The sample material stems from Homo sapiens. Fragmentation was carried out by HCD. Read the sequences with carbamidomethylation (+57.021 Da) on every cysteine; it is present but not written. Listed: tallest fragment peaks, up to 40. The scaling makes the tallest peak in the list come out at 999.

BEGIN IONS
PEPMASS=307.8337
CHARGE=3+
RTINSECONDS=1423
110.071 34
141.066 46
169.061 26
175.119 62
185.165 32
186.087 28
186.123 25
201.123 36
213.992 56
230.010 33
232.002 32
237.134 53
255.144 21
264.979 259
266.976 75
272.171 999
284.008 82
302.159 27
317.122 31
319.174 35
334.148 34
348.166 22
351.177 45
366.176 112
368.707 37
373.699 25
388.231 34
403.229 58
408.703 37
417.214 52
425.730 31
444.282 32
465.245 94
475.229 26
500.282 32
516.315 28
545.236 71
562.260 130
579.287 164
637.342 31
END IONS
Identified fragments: y(1)+ 175.119; y(2)+ 272.171; y(4)+ 500.282; y(5)+ 637.342; y(5)++ 319.174; y(6)++ 368.707; y(7)++ 425.730; b(2)+ 186.087; y(2)-NH3+ 255.144; y(7)-NH3++ 417.214; b(2)-NH3+ 169.061; parent-NH3+++ 302.159; internal-VH 237.134; internal-NVH 351.177; internal-HID 366.176; internal-VHID 465.245; imm. H 110.071
Top hit: ANVHIDPR
Est. probability: 99%
Modified residues: none
Theoretical neutral mass: 920.4828 Da
Mass error: -3.8 ppm
Source protein: Cadherin-8 (CDH8, P55286)
Organism: Homo sapiens
Observed mass: 920.479 Da
Stretches of unproven order: I5-D6